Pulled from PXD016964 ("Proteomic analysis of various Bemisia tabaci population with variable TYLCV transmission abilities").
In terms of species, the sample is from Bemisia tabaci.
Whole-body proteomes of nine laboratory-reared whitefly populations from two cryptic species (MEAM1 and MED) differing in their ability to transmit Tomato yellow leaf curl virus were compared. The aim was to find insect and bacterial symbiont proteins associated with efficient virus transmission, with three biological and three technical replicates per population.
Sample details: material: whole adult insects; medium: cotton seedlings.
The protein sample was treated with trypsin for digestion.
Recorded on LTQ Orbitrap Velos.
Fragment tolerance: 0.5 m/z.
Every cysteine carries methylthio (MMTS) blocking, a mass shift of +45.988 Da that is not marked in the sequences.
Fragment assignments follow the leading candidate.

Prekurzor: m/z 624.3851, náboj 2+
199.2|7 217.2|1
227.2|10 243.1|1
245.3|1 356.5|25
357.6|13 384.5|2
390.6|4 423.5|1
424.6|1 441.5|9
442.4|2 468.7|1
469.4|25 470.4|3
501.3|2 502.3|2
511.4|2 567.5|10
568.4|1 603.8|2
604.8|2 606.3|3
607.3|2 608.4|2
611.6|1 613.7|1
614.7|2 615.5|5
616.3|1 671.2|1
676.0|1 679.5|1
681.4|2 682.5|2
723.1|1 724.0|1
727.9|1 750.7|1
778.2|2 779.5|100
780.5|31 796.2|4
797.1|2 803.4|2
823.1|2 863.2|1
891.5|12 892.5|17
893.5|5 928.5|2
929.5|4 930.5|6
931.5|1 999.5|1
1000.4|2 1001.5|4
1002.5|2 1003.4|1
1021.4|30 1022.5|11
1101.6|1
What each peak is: 567.5 y(5), 779.5 y(7) +PD, 390.6 y(7)²⁺, 892.5 y(8) +I, 1021.4 y(9) +E, 227.2 b(2) +LI, 356.5 b(3) +E, 469.4 b(4) +I, 681.4 b(6) +PD, 891.5 b(8) +PI, 199.2 a(2), 441.5 a(4), 615.5 p-H2O²⁺, 568.4 y(5) isotope, 780.5 y(7) isotope, 893.5 y(8) isotope, 1022.5 y(9) isotope
Ranked matches:
1. LIEIPDPIPIK: confident, 99%
Chemical formula: C60H102N12O16
Monoisotopic mass: 1246.7537 Da
Precursor mass error: +1.6 ppm
Explained intensity: 76%
Bond coverage: 5 of 10
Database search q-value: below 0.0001
From protein: Uncharacterized protein (BEMITA_LOCUS6367, A0A9P0CBI9)
Protein's organism: Bemisia tabaci
Precursor neutral mass: 1246.756 Da